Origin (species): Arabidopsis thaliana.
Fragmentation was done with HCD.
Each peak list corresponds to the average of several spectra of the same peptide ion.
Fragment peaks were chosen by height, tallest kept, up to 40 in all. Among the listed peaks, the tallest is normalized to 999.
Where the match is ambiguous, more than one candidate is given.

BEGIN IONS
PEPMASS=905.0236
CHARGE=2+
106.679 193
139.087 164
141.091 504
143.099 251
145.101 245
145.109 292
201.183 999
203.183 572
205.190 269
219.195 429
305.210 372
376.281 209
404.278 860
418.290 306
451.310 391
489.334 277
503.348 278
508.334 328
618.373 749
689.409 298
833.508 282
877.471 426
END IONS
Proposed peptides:
#1 [+304.2054]-VVDAMGVPIDGK[+304.2054]: 0.99
Formula: C66[13C]14H137N19[15N]2O23S; Matched intensity: 48%; Backbone bonds with an ion: 8 of 11; Source protein: ATP synthase subunit alpha, mitochondrial (ATPA, P92549); Protein positions: 109-120; Organism: Arabidopsis thaliana; Stretches of unproven order: M5-G6, P8-D10
Peaks accounted for:
ion	m/z
y(1)	451.310
y(2)	508.334
y(5)	833.508
b(1)	404.278
b(2)	503.348
b(3)	618.373
b(4)	689.409
b(6)	877.471
a(1)	376.281
intact tag	305.210